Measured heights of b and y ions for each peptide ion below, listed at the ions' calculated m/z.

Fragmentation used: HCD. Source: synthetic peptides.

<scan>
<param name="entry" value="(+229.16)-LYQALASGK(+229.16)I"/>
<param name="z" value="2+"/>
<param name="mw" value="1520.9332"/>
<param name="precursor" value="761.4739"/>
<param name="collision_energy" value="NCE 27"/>
<MZ>343.254 489.360 506.318 546.381 633.413 634.376 695.927 704.450 705.413 817.534 818.497 888.572 889.534 976.567 1016.630 1179.693</MZ>
<relInt>989 130 709 390 669 719 999 819 949 619 729 589 719 200 500 799</relInt>
<ion>"b1" "y2" "b2" "y3" "y4" "b3" "b9^2" "y5" "b4" "y6" "b5" "y7" "b6" "b7" "y8" "y9"</ion>
</scan>

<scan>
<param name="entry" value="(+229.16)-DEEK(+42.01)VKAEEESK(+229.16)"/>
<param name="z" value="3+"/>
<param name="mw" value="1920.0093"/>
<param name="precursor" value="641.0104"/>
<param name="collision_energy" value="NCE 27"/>
<MZ>232.158 376.276 463.308 500.779 536.298 592.350 600.819 665.340 721.393 729.862 850.436 921.473 1000.551</MZ>
<relInt>20 420 589 420 280 649 220 90 999 30 380 450 70</relInt>
<ion>"y2^2" "y1" "y2" "b6^2" "b7^2" "y3" "b8^2" "b9^2" "y4" "b10^2" "y5" "y6" "b6"</ion>
</scan>

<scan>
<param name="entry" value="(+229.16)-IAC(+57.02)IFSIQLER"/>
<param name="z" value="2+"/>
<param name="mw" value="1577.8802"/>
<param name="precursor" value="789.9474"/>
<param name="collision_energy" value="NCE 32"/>
<MZ>175.119 343.254 414.291 574.322 687.406 745.420 834.474 892.489 921.507 1005.573 1034.591 1162.649 1165.603 1236.641 1404.776</MZ>
<relInt>833 999 500 333 333 166 333 333 333 166 166 333 333 999 166</relInt>
<ion>"y1" "b1" "b2" "b3" "b4" "y6" "b5" "y7" "b6" "y8" "b7" "b8" "y9" "y10" "b10"</ion>
</scan>

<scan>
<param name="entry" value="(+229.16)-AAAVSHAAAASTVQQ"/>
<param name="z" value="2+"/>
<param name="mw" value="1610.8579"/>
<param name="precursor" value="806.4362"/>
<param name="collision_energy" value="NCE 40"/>
<MZ>147.076 275.135 301.207 372.244 419.243 443.282 454.761 490.280 525.798 542.350 569.314 629.382 766.441 837.478 908.515 979.552 1050.589</MZ>
<relInt>40 30 40 80 999 210 939 559 150 230 20 400 90 70 50 30 10</relInt>
<ion>"y1" "y2" "b1" "b2" "b7^2" "b3" "b8^2" "b9^2" "b10^2" "b4" "b11^2" "b5" "b6" "b7" "b8" "b9" "b10"</ion>
</scan>

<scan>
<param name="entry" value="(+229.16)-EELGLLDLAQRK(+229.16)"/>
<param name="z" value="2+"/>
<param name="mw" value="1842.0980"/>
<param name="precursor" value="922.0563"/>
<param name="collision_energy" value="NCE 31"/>
<MZ>359.213 376.276 480.295 488.255 532.377 601.339 621.890 658.361 678.432 731.473 734.422 742.954 771.445 844.557 884.529 959.584 999.556 1072.668 1112.640 1183.677 1185.752 1242.773 1311.736 1355.857 1467.837 1484.900</MZ>
<relInt>220 360 10 350 40 230 30 140 130 100 120 180 190 999 150 150 889 160 60 40 70 230 20 150 110 110</relInt>
<ion>"b1" "y1" "y6^2" "b2" "y2" "b3" "y9^2" "b4" "y10^2" "y4" "b11^2" "y11^2" "b5" "y5" "b6" "y6" "b7" "y7" "b8" "b9" "y8" "y9" "b10" "y10" "b11" "y11"</ion>
</scan>

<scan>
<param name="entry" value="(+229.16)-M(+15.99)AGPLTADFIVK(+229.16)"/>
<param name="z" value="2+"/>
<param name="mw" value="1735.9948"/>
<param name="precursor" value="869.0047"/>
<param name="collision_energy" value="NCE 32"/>
<MZ>376.276 377.206 448.243 475.344 505.264 588.428 602.317 616.876 680.906 715.401 735.497 816.449 850.524 887.486 921.561 1002.513 1022.608 1135.692 1149.581 1232.745 1262.665 1289.767 1360.804</MZ>
<relInt>999 390 240 559 240 210 10 30 10 140 899 120 250 60 380 310 260 40 110 320 130 310 340</relInt>
<ion>"y1" "b1" "b2" "y2" "b3" "y3" "b4" "y9^2" "y11^2" "b5" "y4" "b6" "y5" "b7" "y6" "b8" "y7" "y8" "b9" "y9" "b10" "y10" "y11"</ion>
</scan>

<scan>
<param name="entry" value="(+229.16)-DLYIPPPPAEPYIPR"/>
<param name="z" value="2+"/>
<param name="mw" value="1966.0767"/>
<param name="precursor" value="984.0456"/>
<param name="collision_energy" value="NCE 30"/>
<MZ>272.172 345.197 458.281 520.282 568.809 617.335 621.345 645.372 734.429 831.481 942.504 1039.557 1136.610 1233.663 1322.719 1346.747 1509.810 1622.894</MZ>
<relInt>30 110 160 60 40 150 729 160 999 50 20 50 100 909 10 60 30 10</relInt>
<ion>"y2" "b1" "b2" "y9^2" "y10^2" "y11^2" "b3" "y5" "b4" "b5" "y8" "y9" "y10" "y11" "b10" "y12" "y13" "y14"</ion>
</scan>

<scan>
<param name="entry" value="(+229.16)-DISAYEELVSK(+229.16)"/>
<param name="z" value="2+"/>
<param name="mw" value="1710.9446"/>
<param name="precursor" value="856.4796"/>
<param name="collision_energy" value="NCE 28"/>
<MZ>345.197 376.276 458.281 463.308 545.313 562.376 616.350 675.460 779.414 804.503 908.456 933.545 1037.499 1096.609 1150.583 1167.646 1249.651 1254.678 1367.762</MZ>
<relInt>729 539 549 999 450 410 609 420 509 390 440 400 519 290 370 180 549 350 200</relInt>
<ion>"b1" "y1" "b2" "y2" "b3" "y3" "b4" "y4" "b5" "y5" "b6" "y6" "b7" "y7" "b8" "y8" "b9" "y9" "y10"</ion>
</scan>

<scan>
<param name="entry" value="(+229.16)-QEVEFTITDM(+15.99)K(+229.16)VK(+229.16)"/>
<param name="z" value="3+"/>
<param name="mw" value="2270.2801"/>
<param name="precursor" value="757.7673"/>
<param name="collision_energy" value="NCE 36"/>
<MZ>120.081 358.229 376.276 416.805 475.344 487.271 490.322 547.836 586.340 598.360 715.382 778.960 832.602 843.481 862.451 898.979 948.513 957.537 963.498 1076.583 1177.630 1292.657 1896.019</MZ>
<relInt>122 673 999 204 428 979 428 41 591 102 958 82 122 82 510 41 102 102 530 184 122 530 41</relInt>
<ion>"imm. F" "b1" "y1" "y3^2" "y2" "b2" "y4^2" "y5^2" "b3" "y6^2" "b4" "y9^2" "y3" "y10^2" "b5" "b11^2" "b12^2" "y12^2" "b6" "b7" "b8" "b9" "b12"</ion>
</scan>

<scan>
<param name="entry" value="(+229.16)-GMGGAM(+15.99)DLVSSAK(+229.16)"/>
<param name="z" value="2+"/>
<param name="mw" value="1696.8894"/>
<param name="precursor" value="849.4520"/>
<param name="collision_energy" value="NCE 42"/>
<MZ>287.192 376.276 418.232 447.313 475.254 532.275 534.345 603.312 621.377 720.445 833.529 865.375 948.556 978.459</MZ>
<relInt>916 999 541 603 354 603 541 645 874 270 416 166 166 42</relInt>
<ion>"b1" "y1" "b2" "y2" "b3" "b4" "y3" "b5" "y4" "y5" "y6" "b7" "y7" "b8"</ion>
</scan>

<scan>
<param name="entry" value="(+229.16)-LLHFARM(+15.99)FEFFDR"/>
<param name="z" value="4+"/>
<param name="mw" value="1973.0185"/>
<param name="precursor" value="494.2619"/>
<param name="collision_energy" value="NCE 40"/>
<MZ>175.119 219.111 290.146 297.202 323.206 343.254 370.736 406.255 437.214 456.338 484.306 557.823 584.283 593.397 691.322 695.879 713.325 740.466 811.503 860.394</MZ>
<relInt>559 40 100 160 60 939 60 40 200 999 50 10 250 170 10 20 60 20 20 80</relInt>
<ion>"y1" "y3^2" "y2" "b3^2" "b6^3" "b1" "b4^2" "b5^2" "y3" "b2" "b6^2" "b7^2" "y4" "b3" "y10^2" "b9^2" "y5" "b4" "b5" "y6"</ion>
</scan>